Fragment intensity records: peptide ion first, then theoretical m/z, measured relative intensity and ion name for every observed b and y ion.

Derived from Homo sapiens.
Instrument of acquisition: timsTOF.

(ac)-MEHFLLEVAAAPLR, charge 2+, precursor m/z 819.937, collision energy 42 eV
288.203=60 y2
385.256=64 y3
440.160=100 b3
456.293=51 y4
527.330=30 y5
587.228=95 b4
598.367=48 y6
697.436=43 y7
700.312=35 b5
813.396=44 b6
826.478=82 y8
939.562=51 y9
942.439=29 b7
1041.507=26 b8
1052.646=63 y10
1112.544=12 b9
1183.582=34 b10
1199.715=35 y11
1254.619=40 b11

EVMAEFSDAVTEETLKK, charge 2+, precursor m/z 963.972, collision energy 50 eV
229.118=49 b2
431.196=37 b4
489.340=30 y4
560.238=44 b5
618.382=53 y5
707.307=67 b6
747.425=26 y6
794.339=25 b7
848.472=57 y7
947.541=100 y8
1018.578=41 y9
1079.471=80 b10
1133.605=43 y10
1220.637=39 y11
1367.705=52 y12
1496.748=37 y13

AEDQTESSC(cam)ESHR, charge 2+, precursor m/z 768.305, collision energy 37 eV
312.178=20 y2
399.210=54 y3
528.253=20 y4
545.220=28 b5
674.263=13 b6
688.283=40 y5
761.295=47 b7
775.315=34 y6
862.347=100 y7
991.390=12 y8
1092.438=23 y9
1220.496=8 y10
1361.491=17 b12

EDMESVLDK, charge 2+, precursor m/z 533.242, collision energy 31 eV
262.140=29 y2
375.224=38 y3
474.292=45 y4
561.324=100 y5
592.192=26 b5
690.367=40 y6
821.407=17 y7
936.434=7 y8